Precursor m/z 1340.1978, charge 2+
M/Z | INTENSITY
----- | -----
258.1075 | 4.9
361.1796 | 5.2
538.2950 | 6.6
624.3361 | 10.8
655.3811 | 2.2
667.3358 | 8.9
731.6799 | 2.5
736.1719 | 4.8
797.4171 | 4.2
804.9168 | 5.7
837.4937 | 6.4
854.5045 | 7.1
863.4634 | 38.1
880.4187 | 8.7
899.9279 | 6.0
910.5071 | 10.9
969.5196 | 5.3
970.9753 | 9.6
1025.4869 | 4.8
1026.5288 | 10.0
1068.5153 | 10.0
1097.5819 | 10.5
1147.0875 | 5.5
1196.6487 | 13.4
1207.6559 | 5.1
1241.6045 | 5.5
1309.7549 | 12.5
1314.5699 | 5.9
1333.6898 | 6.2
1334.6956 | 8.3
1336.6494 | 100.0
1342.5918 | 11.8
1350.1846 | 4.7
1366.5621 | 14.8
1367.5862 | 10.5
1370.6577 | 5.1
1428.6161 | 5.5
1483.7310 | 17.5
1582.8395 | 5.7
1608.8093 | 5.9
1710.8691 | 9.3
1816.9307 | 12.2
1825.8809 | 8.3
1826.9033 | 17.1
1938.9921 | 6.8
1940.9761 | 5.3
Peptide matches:
* LTVQAEVLN(+0.98)GAVLEQSYPVEYTVR (highly likely, 90%)
Precursor mass error: +0.3 ppm | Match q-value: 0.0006 | Residues whose order the peaks leave open: L1-V7, Q15-Y17, P18-V19, Y21-R24
What each peak is: 538.2950 (y(4)); 624.3361 (b(6)-H2O); 667.3358 (y(5)); 854.5045 (b(8)); 863.4634 (y(7)); 969.5196 (b(9)); 1026.5288 (b(10)); 1097.5819 (b(11)); 1196.6487 (b(12)); 1241.6045 (y(10)); 1309.7549 (b(13)); 1370.6577 (y(11)); 1483.7310 (y(12)); 1582.8395 (y(13)); 1710.8691 (y(15)); 1816.9307 (b(17)); 1825.8809 (y(16)); 1938.9921 (y(17))

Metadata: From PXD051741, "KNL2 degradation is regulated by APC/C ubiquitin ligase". The sample was sourced from Arabidopsis thaliana. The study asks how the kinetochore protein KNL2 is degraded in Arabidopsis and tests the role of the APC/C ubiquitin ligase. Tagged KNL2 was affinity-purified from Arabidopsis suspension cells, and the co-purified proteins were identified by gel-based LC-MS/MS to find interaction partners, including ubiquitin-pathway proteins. Experimental condition: extract: IgG bead affinity purification, in-gel tryptic digest. Peptides were produced with trypsin as the protease. Spectra from maXis.